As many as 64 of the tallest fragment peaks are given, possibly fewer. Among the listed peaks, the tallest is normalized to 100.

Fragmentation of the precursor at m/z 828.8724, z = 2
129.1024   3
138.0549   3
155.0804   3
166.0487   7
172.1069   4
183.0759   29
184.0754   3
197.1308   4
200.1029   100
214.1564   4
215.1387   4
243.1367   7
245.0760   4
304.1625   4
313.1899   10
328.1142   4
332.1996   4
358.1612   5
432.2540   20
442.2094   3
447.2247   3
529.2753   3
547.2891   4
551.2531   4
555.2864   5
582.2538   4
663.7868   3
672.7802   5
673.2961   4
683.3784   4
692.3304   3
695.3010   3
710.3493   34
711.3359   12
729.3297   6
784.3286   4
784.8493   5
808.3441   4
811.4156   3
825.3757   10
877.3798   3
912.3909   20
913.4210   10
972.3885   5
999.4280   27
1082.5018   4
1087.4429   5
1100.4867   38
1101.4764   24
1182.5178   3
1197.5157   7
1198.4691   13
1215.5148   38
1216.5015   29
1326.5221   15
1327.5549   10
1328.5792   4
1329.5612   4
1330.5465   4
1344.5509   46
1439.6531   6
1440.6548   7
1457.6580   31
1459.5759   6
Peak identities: {"200.1029": "b2", "1344.5509": "y11", "1100.4867": "y9", "1215.5148": "y10", "710.3493": "y5", "1457.6580": "y12", "183.0759": "b2-NH3", "999.4280": "y8", "912.3909": "y7", "432.2540": "y3", "1326.5221": "y11-H2O", "1198.4691": "y10-NH3", "313.1899": "b3", "1327.5549": "y11-NH3", "825.3757": "y6", "1440.6548": "y12-H2O M+1", "243.1367": "internal-IE", "1197.5157": "y10-H2O", "1439.6531": "y12-H2O", "729.3297": "y12++", "672.7802": "y11++", "784.8493": "y13-NH3++", "358.1612": "internal-IED", "215.1387": "internal-IE-CO", "172.1069": "a2", "547.2891": "y4", "808.3441": "y6-NH3", "245.0760": "internal-ED", "663.7868": "y11-H2O++", "692.3304": "y5-H2O", "529.2753": "y4-H2O", "129.1024": "y1-H2O"}
Plausible peptides:
1. AQIEDTSSDYDREK - 99%
Modifications: none | Molecular formula: C67H105N19O30 | Measured neutral mass: 1655.730 Da | Order not fixed by the main ion series: A1-Q2, R12-K14

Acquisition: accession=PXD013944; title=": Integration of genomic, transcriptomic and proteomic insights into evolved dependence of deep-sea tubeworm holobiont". The sample: organism: Paraescarpia echinospica with endosymbiont; material: trophosome; setting: deep-sea cold seep. Digestion was done with trypsin. For these measurements the instrument was LTQ Orbitrap.